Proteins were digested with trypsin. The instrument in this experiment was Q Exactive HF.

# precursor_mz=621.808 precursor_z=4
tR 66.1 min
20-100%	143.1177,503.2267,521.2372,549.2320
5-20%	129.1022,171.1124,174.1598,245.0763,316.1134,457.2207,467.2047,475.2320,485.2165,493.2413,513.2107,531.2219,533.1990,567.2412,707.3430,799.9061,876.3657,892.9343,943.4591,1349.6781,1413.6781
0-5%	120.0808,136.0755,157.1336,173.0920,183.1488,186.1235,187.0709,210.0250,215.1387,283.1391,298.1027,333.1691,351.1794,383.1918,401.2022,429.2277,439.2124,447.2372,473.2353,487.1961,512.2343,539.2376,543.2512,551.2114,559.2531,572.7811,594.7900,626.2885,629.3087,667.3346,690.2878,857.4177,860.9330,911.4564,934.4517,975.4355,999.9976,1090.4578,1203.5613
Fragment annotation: 543.2512 y5+; 690.2878 y6+ +M(ox); 876.3657 y7+ +W; 975.4355 y8+ +V; 1090.4578 y9+ +D; 1413.6781 y12+ +PLL; 707.3430 y12++; 799.9061 y14++ +GK; 857.4177 y15++ +D; 892.9343 y16++ +A; 943.4591 y17++ +T; 629.3087 y17+++; 999.9976 y18++ +L; 171.1124 b2+ +GI; 129.1022 y1-H2O+; 626.2885 y6-CH4SO+; 1349.6781 y12-CH4SO+; 860.9330 y16-CH4SO++; 911.4564 y17-CH4SO++; 934.4517 y17-H2O++; 143.1177 a2+; 298.1027 EDA-H2O internal; 316.1134 EDA internal; 401.2022 DALT internal
Call: GIEDALTADGKPLLDVWM(ox)SHGDK, 99%
PTMs: oxidation on M18; Elemental formula: C108H170N28O37S; Theoretical neutral mass: 2483.2002 Da; Explained intensity: 33%; Neutral mass: 2483.203 Da; Residues whose order the peaks leave open: G1-I2, E3-A5, G10-K11, P12-L14, S19-K23